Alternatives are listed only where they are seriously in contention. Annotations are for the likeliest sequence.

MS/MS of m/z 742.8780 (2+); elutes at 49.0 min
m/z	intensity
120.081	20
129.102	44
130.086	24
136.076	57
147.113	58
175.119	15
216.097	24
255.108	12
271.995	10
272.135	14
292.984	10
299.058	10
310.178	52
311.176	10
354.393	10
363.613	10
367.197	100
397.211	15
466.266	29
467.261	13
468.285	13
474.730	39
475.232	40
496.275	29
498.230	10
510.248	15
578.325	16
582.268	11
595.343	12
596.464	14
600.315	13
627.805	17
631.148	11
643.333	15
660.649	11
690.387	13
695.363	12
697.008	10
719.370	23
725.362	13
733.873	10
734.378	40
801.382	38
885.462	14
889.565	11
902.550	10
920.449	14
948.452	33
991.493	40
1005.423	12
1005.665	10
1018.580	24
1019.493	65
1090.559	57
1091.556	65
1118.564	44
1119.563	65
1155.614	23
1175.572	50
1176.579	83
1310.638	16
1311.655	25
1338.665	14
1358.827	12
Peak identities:
mz,ion
120.081,imm(F)
129.102,y1-H2O+
130.086,y1-NH3+
136.076,imm(Y)
147.113,y1+
216.097,internal-QS
255.108,b2-NH3+
272.135,b2+
310.178,y2+
367.197,y3+
466.266,y4+
474.730,b8++
475.232,b8++ 13C
510.248,b9++
600.315,b5+
733.873,precursor-H2O++
734.378,precursor-NH3++
801.382,b7+
948.452,b8+
991.493,a9+
1019.493,b9+
1090.559,a10+
1091.556,a10+ 13C
1118.564,b10+
1175.572,b11+
1338.665,b12+
Rank 1: S[Formyl]RVTQSNFAVGYK (prob. 0.55) or [Formyl]-SRVTQSNFAVGYK (prob. 0.15)
The fragments leave the site open.
Measured neutral mass: 1483.741 Da

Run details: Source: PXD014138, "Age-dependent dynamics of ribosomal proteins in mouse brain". Taxon: Mus musculus. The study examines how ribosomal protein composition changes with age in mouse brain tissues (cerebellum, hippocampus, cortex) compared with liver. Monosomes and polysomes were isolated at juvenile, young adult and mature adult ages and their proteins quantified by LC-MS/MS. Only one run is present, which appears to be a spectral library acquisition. Conditions of this sample: strain: CD-1 IGS. The proteins underwent trypsin digestion. The instrument in this experiment was Orbitrap Fusion.